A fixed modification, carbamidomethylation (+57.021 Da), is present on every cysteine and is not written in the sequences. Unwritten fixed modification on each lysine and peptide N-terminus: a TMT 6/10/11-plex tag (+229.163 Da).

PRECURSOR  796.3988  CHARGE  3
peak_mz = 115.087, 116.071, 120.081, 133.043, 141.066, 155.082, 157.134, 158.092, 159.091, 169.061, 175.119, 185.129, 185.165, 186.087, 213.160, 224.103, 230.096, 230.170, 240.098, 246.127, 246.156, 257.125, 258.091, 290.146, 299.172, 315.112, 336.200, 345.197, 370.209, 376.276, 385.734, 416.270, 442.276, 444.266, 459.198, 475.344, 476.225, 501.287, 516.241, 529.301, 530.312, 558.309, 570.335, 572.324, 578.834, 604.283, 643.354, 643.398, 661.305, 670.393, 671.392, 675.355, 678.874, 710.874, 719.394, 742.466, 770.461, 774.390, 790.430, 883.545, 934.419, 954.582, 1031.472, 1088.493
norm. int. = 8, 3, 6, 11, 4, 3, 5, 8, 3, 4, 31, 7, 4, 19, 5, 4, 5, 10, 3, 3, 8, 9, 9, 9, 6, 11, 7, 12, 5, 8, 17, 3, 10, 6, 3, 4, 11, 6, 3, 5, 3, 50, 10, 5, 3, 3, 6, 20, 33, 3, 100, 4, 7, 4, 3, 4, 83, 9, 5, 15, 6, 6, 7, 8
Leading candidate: DVGGIVLANACGPCIGQWDR
ID confidence: 0.99
Molecular formula: C99[13C]4H164N29[15N]O31S2 | Calculated monoisotopic mass: 2386.1725 Da | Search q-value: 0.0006 | Organism: Mus musculus | Order taken from the database: N9-C11
Interpreted peaks: b5 at 671.392 | b6 at 770.461 | b4 at 558.309 | y5 at 661.305 | y1 at 175.119 | a5 at 643.398 | int AN at 186.087 | b7 at 883.545 | b1 at 345.197 | imm C(cam) at 133.043 | int CGP at 315.112 | y3 at 476.225 | tag ion at 230.170 | int PC at 258.091 | y2 at 290.146 | y6 at 774.390 | int ANA at 257.125 | y1-NH3 at 158.092 | y9 at 1088.493 | int LA at 185.129 | y8 at 1031.472 | int LAN at 299.172 | b3 at 501.287 | b8 at 954.582 | b2 at 444.266 | y7 at 934.419 | int LANA at 370.209 | int PC-CO at 230.096 | int IV at 213.160 | int LA-CO at 157.134 | a6 at 742.466 | int IV-CO at 185.165 | a2 at 416.270 | int GP at 155.082 | imm W at 159.091 | y8++ at 516.241 | y4 at 604.283 | y3-NH3 at 459.198 | a4 at 530.312

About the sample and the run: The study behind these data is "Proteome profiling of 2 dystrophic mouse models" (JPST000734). Organism: Mus musculus. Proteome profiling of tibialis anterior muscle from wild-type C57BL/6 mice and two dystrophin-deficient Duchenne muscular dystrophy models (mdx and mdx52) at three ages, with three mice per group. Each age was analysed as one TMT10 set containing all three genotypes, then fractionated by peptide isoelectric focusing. Experimental condition: strain: C57BL/6 background; material: tibialis anterior muscle; health: mixed: healthy and Duchenne muscular dystrophy models; time: 80 weeks of age; multiplexed genotypes: wild type, mdx, mdx52 (3 mice each); fraction: IEF fraction 23. Proteolytic enzyme: trypsin. Recorded with HCD fragmentation (instrument: Q Exactive).